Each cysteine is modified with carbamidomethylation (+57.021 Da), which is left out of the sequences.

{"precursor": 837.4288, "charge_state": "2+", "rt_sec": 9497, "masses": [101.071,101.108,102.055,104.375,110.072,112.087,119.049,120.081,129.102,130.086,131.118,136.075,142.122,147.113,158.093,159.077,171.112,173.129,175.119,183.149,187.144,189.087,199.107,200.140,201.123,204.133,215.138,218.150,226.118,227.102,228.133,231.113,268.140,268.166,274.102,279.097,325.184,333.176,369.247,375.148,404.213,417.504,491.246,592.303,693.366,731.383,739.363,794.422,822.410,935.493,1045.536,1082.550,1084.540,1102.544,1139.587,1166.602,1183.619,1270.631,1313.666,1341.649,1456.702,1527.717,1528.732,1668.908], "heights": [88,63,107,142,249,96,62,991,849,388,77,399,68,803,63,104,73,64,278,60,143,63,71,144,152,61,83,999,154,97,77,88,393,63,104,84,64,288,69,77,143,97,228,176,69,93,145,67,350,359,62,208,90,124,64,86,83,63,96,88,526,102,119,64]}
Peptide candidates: {"[Gln->pyro-Glu]-QRPQVTEIFTSADAK": "99%"}
Molecular formula: C73H116N20O25 | Calculated monoisotopic mass: 1672.8420 Da | Precursor mass error: +0.6 ppm | Matched intensity: 69% | Cleavages seen: 10 of 14 | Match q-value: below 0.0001 | Source protein: Carnitinyl-CoA dehydratase (BB4082, A0A0H3LRQ6) | Protein positions: 224-238 | Species: Bordetella bronchiseptica | Order not shown by the fragments: Q1-R2, P3-T6
Annotated peaks: 101.071 imm Q, 101.108 imm K, 102.055 imm E, 112.087 imm R-NH3, 120.081 imm F, 129.102 y1-H2O, 130.086 y1-NH3, 147.113 y1, 159.077 internal SA, 189.087 internal TS, 200.140 y2-H2O, 201.123 y2-NH3, 218.150 y2, 226.118 internal PQ, 228.133 internal QV, 268.140 b2, 274.102 internal SAD, 325.184 internal PQV, 333.176 y3, 375.148 internal TSAD, 404.213 y4, 491.246 y5, 693.366 b6, 739.363 y7, 822.410 b7, 935.493 b8, 1082.550 b9, 1183.619 b10, 1270.631 b11, 1456.702 b13

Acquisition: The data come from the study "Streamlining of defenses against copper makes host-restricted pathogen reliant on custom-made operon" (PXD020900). organism=Bordetella bronchiseptica. Sample conditions: material: cells; medium: Stainer-Scholte medium. Protease for the digest: trypsin. For these measurements the instrument was Q Exactive.